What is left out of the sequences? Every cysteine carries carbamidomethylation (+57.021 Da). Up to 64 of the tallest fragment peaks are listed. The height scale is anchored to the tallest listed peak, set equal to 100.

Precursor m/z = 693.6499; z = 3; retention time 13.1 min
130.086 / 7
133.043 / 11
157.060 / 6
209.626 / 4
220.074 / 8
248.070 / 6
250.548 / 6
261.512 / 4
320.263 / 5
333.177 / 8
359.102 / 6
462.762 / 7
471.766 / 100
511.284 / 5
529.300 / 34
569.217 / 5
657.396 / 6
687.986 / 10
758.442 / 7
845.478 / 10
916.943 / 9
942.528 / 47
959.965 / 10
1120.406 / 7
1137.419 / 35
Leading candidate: CSEDEKLCDPSTKPVGEK, probable
Elemental formula: C84H139N23O34S2; Monoisotopic mass: 2077.9296 Da; Mass error: -0.8 ppm; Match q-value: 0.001; Precursor neutral mass: 2077.928 Da
Peak identities:
- y9(2+), 471.766
- y9, 942.528
- b9, 1137.419
- y5, 529.300
- a1, 133.043
- prec-NH3(3+), 687.986
- y17(2+), 959.965
- y8, 845.478
- a2, 220.074
- y3, 333.177
- y9-H2O(2+), 462.762
- y7, 758.442
- b9-NH3, 1120.406
- y1-NH3, 130.086
- b3-H2O, 359.102
- b2, 248.070
- y6, 657.396
- y5-H2O, 511.284
- b9(2+), 569.217

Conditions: organism=Mus musculus. Sample conditions: strain: HEK293T (expression host); material: purified recombinant ADAMTSL2-Myc-6xHis protein. Digestion was done with trypsin. Mass spectrometer: Q Exactive. Fragmentation method: HCD.